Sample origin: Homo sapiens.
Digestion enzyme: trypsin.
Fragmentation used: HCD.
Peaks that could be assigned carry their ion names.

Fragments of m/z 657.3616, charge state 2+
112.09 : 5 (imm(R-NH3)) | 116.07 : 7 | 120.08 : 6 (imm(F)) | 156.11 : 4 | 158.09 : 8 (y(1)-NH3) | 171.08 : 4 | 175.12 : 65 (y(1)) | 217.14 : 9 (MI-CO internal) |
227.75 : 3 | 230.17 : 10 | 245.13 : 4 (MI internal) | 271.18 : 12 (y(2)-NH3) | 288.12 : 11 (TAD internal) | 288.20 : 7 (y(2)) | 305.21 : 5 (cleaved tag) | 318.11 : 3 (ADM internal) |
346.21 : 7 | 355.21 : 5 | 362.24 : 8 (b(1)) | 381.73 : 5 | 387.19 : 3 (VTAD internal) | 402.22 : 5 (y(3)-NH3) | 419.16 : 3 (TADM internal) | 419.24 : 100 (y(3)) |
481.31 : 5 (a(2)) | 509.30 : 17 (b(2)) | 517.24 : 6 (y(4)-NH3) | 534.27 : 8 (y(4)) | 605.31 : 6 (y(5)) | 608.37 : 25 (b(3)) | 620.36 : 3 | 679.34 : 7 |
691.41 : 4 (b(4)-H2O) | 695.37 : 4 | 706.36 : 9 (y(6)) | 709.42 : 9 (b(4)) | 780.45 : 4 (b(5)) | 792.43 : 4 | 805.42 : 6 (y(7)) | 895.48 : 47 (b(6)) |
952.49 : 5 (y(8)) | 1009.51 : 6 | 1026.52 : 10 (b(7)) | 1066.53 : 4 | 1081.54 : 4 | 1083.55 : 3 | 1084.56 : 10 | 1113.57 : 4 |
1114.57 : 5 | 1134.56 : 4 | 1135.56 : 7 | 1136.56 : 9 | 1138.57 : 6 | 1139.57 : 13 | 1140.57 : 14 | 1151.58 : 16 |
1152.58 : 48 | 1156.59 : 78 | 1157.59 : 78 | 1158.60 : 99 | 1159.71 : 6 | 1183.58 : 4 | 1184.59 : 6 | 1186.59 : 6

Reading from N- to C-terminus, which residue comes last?
R, arginine.

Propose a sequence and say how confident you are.
[TMTpro]-GFVTADMIR [0.99]

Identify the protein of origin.
NADH-cytochrome b5 reductase 1 (CYB5R1, Q9UHQ9), residues 255 to 263.

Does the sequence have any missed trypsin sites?
It has none.